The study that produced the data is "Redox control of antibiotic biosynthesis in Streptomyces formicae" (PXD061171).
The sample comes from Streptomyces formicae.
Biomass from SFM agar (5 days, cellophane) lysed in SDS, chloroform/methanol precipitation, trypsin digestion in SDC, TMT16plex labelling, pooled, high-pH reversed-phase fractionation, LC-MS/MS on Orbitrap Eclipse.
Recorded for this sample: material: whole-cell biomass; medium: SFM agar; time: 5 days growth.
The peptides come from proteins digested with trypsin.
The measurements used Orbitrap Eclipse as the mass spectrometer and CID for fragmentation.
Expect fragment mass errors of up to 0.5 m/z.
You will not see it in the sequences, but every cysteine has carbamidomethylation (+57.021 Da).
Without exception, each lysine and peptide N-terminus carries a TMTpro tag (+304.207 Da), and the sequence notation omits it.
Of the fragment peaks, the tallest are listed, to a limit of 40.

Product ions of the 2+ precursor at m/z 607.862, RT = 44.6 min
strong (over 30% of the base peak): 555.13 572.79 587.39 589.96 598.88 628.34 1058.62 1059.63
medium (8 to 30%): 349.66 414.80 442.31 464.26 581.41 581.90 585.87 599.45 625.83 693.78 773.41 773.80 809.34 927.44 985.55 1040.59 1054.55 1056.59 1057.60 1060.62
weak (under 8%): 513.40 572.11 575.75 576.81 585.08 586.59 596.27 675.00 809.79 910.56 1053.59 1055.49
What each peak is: 587.39 is y5; 773.41 is y7; 442.31 is b1; 513.40 is b2; 628.34 is b3; 414.80 is b5(2+); 927.44 is b6; 464.26 is b6(2+); 1040.59 is b7; 910.56 is b6-NH3; 598.88 is parent-H2O(2+)
Assignment: HADTVVLR (prob. 99%)
PTMs: only the fixed ones | Cleavages seen: 6 of 7 | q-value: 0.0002 | Organism: Streptomyces formicae | Order not fixed by the main ion series: T4-V5